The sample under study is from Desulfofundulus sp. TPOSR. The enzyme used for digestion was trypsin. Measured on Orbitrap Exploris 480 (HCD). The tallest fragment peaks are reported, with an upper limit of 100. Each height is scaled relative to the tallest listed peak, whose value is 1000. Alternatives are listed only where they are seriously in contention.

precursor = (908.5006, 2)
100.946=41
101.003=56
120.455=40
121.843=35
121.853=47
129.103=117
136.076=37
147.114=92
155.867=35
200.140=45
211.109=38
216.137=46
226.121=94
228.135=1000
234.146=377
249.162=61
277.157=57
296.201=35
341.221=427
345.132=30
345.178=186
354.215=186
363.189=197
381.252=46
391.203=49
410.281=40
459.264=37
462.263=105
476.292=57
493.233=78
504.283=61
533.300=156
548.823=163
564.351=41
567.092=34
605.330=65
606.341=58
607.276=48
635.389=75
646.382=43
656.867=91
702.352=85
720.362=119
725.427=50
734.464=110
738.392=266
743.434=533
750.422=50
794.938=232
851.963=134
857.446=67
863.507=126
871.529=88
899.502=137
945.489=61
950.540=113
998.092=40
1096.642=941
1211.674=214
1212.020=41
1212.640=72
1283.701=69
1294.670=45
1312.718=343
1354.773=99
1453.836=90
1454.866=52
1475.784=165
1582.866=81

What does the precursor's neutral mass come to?
By the relation M = (m/z − 1.00728) × 2, M is 1814.987 Da.

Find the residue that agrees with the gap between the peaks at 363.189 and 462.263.
Difference 99.074, in line with valine (V) (residue mass 99.068).

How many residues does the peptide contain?
It has 16 residues.

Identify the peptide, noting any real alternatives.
{"LNIYTDPQKPIAVESK": "near certain"}

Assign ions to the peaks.
m/z 147.11: y1
m/z 234.15: y2
m/z 363.19: y3
m/z 462.26: y4
m/z 533.30: y5
m/z 646.38: y6
m/z 743.43: y7
m/z 871.53: y8
m/z 1096.64: y10
m/z 548.82: y10^2+
m/z 1211.67: y11
m/z 606.34: y11^2+
m/z 1312.72: y12
m/z 656.87: y12^2+
m/z 1475.78: y13
m/z 738.39: y13^2+
m/z 794.94: y14^2+
m/z 851.96: y15^2+
m/z 228.14: b2
m/z 341.22: b3
m/z 504.28: b4
m/z 605.33: b5
m/z 720.36: b6
m/z 945.49: b8
m/z 1283.70: b11
m/z 1453.84: b13
m/z 1582.87: b14
m/z 129.10: y1-18
m/z 216.14: y2-18
m/z 345.18: y3-18
m/z 725.43: y7-18
m/z 211.11: b2-17
m/z 702.35: b6-18
m/z 200.14: a2
m/z 476.29: a4
m/z 899.50: precursor-18^2+
m/z 226.12: int. PQ
m/z 249.16: int. IY-28
m/z 277.16: int. IY
m/z 354.22: int. PQK
m/z 381.25: int. PIAV
m/z 391.20: int. NIY
m/z 410.28: int. KPIA
m/z 493.23: int. IYTD
m/z 564.35: int. PQKPI
m/z 635.39: int. PQKPIA
m/z 136.08: imm. Y